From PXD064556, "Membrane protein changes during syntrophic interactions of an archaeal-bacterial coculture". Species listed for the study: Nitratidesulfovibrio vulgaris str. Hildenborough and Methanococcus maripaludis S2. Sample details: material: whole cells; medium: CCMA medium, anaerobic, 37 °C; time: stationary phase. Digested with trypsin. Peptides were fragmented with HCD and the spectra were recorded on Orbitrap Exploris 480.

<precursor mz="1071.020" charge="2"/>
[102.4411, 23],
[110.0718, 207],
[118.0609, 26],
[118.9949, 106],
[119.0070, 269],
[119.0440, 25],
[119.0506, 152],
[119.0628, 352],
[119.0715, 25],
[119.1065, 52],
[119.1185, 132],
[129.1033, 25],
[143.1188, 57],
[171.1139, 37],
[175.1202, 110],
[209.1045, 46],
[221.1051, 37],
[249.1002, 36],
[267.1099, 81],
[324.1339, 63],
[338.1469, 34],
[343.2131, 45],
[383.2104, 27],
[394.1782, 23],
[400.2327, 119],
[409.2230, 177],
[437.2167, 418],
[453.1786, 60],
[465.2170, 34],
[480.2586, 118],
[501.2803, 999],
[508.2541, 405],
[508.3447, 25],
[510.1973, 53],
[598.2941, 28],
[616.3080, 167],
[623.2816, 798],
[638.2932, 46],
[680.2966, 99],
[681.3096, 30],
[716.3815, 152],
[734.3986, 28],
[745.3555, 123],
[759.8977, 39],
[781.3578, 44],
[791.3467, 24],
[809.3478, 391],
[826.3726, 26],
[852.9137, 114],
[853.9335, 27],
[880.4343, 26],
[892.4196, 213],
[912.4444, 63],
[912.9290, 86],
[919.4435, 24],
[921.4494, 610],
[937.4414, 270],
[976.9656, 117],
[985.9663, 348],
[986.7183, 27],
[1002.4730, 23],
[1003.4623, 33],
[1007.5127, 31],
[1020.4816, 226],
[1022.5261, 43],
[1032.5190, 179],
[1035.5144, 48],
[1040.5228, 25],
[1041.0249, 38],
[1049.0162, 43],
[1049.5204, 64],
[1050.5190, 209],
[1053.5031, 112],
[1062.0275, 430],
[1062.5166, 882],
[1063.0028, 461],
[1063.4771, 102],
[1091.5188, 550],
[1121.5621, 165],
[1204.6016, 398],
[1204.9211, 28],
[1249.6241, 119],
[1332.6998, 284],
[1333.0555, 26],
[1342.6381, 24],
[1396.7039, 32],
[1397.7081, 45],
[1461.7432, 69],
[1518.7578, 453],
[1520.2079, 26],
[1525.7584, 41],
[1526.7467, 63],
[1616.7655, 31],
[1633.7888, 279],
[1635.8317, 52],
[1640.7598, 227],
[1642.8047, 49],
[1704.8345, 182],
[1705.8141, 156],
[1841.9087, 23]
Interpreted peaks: 175.1202 y1 +R | 343.2131 y3 +PA | 400.2327 y4 +G | 501.2803 y5 +T | 616.3080 y6 +D | 745.3555 y7 +E | 892.4196 y8 +F | 1020.4816 y9 +Q | 1091.5188 y10 +A | 1204.6016 y11 +L | 1332.6998 y12 +K | 1461.7432 y13 +E | 1518.7578 y14 +G | 1633.7888 y15 +D | 1704.8345 y16 +A | 852.9137 y16(2+) | 921.4494 y17(2+) +H | 985.9663 y18(2+) +E | 171.1139 b2 +AV | 437.2167 b4 +EH | 508.2541 b5 +A | 623.2816 b6 +D | 809.3478 b8 +GE | 937.4414 b9 +K | 1050.5190 b10 +L | 1121.5621 b11 +A | 1249.6241 b12 +Q | 1396.7039 b13 +F | 1640.7598 b15 +ED | 383.2104 y4-17 | 598.2941 y6-18 | 1002.4730 y9-18 | 1003.4623 y9-17 | 1616.7655 y15-17 | 912.4444 y17-18(2+) | 912.9290 y17-17(2+) | 976.9656 y18-18(2+) | 1032.5190 b10-18 | 143.1188 a2 | 409.2230 a4 | 480.2586 a5 | 1022.5261 a10 | 1062.5166 precursor-17(2+) | 209.1045 int HA | 249.1002 int EH-18 | 267.1099 int EH | 324.1339 int HAD | 338.1469 int EHA | 453.1786 int EHAD | 110.0718 imm H | 1397.7081 b13 isotope
Suggested sequence: AVEHADGEKLAQFEDTGPAR
Conf.: firm, 99%
Other candidates: none
Formula: C91H141N27O33
Theoretical neutral mass: 2140.0185 Da
Explained intensity: 74%
Bond coverage: 17 of 19
Observed mass: 2140.025 Da
Stretches of unproven order: A1-V2, P18-A19